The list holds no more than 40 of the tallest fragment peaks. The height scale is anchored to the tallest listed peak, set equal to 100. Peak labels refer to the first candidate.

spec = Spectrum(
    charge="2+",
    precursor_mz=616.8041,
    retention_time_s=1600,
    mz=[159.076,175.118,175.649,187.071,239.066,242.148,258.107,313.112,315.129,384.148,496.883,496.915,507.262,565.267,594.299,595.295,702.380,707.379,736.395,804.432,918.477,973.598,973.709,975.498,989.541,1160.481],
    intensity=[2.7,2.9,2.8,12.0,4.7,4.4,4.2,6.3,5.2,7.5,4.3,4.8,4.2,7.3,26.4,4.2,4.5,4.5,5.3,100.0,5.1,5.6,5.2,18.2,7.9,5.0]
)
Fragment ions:
175.118 → y1
507.262 → y4
594.299 → y5
707.379 → y6
804.432 → y7
918.477 → y8
975.498 → y9
187.071 → b2
258.107 → b3
315.129 → b4
159.076 → a2
Peptide call: DAAGNPLSGFQR
Certainty: 99%
Mods: none; Precursor mass error: -0.7 ppm; Bond coverage: 8 of 11; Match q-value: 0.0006; Organism: Spironucleus salmonicida; Measured neutral mass: 1231.594 Da; Stretches of unproven order: D1-A2, G9-Q11

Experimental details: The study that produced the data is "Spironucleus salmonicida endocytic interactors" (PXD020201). Sample species: Spironucleus salmonicida. Sample details: extract: native anti-HA co-immunoprecipitation eluate. Digestion protease: trypsin. Recorded on Orbitrap Fusion Lumos.